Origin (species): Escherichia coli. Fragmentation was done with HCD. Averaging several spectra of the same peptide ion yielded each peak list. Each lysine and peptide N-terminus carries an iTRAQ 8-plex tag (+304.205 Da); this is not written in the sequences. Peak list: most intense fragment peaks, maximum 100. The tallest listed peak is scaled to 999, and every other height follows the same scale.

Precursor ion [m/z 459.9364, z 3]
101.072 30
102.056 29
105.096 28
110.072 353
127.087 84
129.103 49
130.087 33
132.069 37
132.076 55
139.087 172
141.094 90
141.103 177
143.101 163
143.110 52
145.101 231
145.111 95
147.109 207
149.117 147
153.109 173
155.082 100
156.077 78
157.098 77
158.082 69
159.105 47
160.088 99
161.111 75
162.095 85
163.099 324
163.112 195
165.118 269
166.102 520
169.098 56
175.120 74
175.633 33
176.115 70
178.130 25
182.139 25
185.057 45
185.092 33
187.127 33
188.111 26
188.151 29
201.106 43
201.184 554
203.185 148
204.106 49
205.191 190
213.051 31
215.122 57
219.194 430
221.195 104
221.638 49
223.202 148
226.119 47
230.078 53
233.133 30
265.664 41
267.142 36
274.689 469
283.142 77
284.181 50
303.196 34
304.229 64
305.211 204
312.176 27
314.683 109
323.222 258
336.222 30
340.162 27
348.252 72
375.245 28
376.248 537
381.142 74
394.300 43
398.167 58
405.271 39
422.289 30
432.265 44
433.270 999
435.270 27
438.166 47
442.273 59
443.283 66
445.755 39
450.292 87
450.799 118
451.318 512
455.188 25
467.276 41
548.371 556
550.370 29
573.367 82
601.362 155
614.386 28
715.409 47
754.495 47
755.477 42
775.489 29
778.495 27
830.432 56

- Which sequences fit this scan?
  AGPANDPK 99%

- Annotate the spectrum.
  226.12  GPA internal
274.69  y(2)²⁺
283.14  PAN internal
305.21  tag ion
340.16  GPAN internal
348.25  a(1)
376.25  b(1)
398.17  PAND internal
433.27  b(2)
451.32  y(1)
548.37  y(2)
573.37  a(4)
601.36  b(4)
715.41  b(5)
830.43  b(6)

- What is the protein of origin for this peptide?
  Aspartate--tRNA ligase (aspS, P21889), residues 308 to 315.

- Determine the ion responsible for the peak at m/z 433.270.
  Ion b(2) is the peak at m/z 433.270: the first 2 residues (AG), charge 1+.

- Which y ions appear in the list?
  y1 and y2.